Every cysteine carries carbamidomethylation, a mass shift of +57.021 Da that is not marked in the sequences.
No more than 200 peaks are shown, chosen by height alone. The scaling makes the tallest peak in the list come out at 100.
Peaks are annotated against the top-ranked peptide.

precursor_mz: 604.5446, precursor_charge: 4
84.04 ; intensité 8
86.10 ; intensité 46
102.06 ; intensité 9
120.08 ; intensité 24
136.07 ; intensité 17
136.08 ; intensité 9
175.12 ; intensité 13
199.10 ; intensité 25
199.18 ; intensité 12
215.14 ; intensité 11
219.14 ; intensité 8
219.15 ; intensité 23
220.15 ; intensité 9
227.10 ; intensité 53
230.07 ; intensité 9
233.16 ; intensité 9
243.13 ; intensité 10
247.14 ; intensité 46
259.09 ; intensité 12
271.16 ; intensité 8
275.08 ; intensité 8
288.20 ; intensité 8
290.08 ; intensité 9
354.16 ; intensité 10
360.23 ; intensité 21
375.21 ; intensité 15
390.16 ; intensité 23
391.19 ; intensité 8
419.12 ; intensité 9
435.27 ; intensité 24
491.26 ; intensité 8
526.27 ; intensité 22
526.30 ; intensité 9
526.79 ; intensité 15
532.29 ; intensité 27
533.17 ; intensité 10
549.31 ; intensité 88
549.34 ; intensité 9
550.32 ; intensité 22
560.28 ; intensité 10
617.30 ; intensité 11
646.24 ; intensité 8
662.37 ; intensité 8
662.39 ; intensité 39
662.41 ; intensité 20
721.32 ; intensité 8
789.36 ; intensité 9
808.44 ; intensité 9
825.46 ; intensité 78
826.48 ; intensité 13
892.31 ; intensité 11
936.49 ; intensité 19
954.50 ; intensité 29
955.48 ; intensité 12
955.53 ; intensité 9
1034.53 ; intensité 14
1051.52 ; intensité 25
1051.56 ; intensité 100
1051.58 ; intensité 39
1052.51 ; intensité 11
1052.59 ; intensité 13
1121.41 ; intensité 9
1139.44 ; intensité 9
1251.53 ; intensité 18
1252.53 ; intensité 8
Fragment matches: 175.12: y1 +R, 288.20: y2 +I, 435.27: y3 +F, 549.31: y4 +N, 662.39: y5 +L, 825.46: y6 +Y, 954.50: y7 +E, 1051.56: y8 +P, 526.27: y8²⁺, 247.14: b2 +VF, 360.23: b3 +I, 491.26: b4 +M, 1251.53: b10, 532.29: y4-NH3, 808.44: y6-NH3, 936.49: y7-H2O, 1034.53: y8-NH3, 1121.41: b9-NH3, 219.15: a2, 199.10: internal PE-CO, 227.10: internal PE, 230.07: internal DN, 243.13: internal EL, 259.09: internal EE, 275.08: internal NC, 391.19: internal YLN, 419.12: internal CEE, 86.10: immonium L/I, 102.06: immonium E, 120.08: immonium F, 220.15: a2 iso1, 1252.53: b10 iso1
Peptide candidates:
#1 VFIMDNCEELIPEYLNFIR (prob. 99%)
Mods: only the fixed ones
Precursor error: -6.5 ppm
Share of listed intensity explained: 66%
From protein: Heat shock protein HSP 90-alpha (HSP90AA1, P07900)
Position in protein: 368-386
Observed mass: 2414.149 Da
Residues the ladder does not order: V1-F2, D5-L10

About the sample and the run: Species sampled: Homo sapiens. The sample: strain: 414C2 induced pluripotent stem cell line; material: cells. The enzyme used for digestion was trypsin. Data were collected on TripleTOF 5600.